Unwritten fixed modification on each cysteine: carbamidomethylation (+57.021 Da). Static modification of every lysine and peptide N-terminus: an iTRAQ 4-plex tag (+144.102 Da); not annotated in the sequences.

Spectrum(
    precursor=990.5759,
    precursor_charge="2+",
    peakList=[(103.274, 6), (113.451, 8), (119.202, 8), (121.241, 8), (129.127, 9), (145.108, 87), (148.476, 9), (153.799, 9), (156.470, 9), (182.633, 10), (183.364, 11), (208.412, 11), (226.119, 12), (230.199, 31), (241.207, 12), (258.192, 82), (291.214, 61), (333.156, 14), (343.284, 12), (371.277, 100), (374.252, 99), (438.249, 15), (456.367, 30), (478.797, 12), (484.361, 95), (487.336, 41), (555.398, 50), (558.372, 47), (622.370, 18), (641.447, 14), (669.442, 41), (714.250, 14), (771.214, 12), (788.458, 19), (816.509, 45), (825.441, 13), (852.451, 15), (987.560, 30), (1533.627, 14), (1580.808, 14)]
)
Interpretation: ILLANFLAQTEALM[+15.9949]K
Estimated confidence: 99%
Runners-up: none
Modifications: oxidation on M14
Formula: C85[13C]6H154N20[15N]2O24S
Theoretical neutral mass: 1979.1369 Da
Share of listed intensity explained: 81%
Bond coverage: 9 of 14
Annotation: tag ion 145.108, a1+ 230.199, b1+ 258.192, y1+ 291.214, internal-ANF 333.156, a2+ 343.284, b2+ 371.277, y2-CH4SO+ 374.252, y2+ 438.249, a3+ 456.367, b3+ 484.361, y3-CH4SO+ 487.336, b4+ 555.398, y4-CH4SO+ 558.372, y4+ 622.370, a5+ 641.447, b5+ 669.442, y6-CH4SO+ 788.458, b6+ 816.509, y8-CH4SO+ 987.560

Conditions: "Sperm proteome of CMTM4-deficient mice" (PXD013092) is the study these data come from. The sample was sourced from Mus musculus. The sample: material: sperm; itraq mix: Cmtm4 knockout and wild type. Proteolysis was carried out with trypsin. Which instrument? Q Exactive.